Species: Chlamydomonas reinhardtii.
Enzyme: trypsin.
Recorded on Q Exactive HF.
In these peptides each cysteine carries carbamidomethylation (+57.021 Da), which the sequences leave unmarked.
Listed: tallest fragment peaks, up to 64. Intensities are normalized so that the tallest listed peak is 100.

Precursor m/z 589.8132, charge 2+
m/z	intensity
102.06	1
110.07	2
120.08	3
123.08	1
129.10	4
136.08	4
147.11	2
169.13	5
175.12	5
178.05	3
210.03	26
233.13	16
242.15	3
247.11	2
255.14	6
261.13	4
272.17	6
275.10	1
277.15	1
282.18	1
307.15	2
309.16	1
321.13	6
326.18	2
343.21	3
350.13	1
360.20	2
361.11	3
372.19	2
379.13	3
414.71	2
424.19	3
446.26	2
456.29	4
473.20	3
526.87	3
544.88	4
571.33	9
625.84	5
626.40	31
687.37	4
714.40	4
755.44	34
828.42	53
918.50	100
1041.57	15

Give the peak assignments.
175.12 -> y1; 272.17 -> y2; 343.21 -> y3; 456.29 -> y4; 626.40 -> y6; 755.44 -> y7; 918.50 -> y8; 261.13 -> b2; 424.19 -> b3; 255.14 -> y2-NH3; 326.18 -> y3-NH3; 233.13 -> a2; 282.18 -> internal LAP; 350.13 -> internal YEG; 102.06 -> immonium E; 136.08 -> immonium Y

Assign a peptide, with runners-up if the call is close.
M[+15.9949]IYEGILAPR
Posterior probability: 99%

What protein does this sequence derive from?
HVA22-like protein (CHLRE_03g176930v5, A0A2K3DXH2), residues 39 to 48.

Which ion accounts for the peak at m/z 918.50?
The ion observed at m/z 918.50 is y8. It represents the last 8 residues (YEGILAPR), charge 1+.